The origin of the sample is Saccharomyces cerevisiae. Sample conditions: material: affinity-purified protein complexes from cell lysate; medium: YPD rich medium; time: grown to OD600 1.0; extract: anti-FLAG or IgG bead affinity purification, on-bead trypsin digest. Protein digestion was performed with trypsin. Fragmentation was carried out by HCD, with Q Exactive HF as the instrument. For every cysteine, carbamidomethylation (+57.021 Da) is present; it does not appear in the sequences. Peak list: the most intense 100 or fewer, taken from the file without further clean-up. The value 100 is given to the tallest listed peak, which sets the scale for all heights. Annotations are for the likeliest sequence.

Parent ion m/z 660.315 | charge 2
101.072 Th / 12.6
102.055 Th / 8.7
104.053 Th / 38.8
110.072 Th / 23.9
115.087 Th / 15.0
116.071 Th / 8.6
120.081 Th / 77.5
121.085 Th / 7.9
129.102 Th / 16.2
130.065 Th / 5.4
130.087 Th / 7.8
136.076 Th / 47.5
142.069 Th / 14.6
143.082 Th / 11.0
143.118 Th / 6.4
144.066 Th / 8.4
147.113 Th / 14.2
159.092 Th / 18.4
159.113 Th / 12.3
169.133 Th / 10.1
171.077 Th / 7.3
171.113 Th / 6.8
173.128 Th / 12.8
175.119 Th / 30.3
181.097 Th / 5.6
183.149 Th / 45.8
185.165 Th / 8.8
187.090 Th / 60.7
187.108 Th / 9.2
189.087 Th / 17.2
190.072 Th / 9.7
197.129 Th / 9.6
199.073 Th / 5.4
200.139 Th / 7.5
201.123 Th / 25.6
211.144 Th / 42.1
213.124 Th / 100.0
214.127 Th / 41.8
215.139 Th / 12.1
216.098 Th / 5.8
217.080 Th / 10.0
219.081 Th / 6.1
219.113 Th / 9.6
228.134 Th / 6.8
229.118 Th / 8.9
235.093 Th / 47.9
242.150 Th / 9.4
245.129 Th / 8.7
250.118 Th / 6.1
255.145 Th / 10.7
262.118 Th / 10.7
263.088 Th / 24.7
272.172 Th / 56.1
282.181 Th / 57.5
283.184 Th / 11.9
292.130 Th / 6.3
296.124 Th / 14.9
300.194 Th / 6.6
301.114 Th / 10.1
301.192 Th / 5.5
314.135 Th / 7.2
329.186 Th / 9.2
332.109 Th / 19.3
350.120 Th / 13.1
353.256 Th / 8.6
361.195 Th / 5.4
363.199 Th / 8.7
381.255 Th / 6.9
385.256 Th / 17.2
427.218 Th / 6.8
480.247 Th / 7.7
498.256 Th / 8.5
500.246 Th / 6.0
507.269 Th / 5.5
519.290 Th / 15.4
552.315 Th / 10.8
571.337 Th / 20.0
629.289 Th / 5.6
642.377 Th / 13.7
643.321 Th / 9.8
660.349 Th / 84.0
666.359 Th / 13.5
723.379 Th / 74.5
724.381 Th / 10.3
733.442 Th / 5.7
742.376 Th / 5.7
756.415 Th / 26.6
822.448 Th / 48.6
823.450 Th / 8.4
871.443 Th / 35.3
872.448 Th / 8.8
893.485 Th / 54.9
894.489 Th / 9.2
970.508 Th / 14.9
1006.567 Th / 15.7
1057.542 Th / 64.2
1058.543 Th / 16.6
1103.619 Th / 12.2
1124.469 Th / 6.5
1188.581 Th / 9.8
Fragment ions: y_1 at 175.119 | y_2 at 272.172 | y_3 at 385.256 | y_4 at 571.337 | y_5 at 642.377 | y_6 at 756.415 | y_7 at 871.443 | y_8 at 970.508 | y_9 at 1057.542 | y_10 at 1188.581 | b_2 at 263.088 | b_3 at 350.120 | y_2-NH3 at 255.145 | y_7-H2O²⁺ at 427.218 | b_3-H2O at 332.109 | a_2 at 235.093 | internal DNA at 301.114 | imm. M at 104.053 | imm. W at 159.092 | y_7 13C at 872.448 | y_9 13C at 1058.543
Proposed sequence: MMSVDNAWIPR
Confidence: 50%
Lower-ranked matches: MMSVDNAWLPR (prob. 50%)
Neutral mass: 1318.615 Da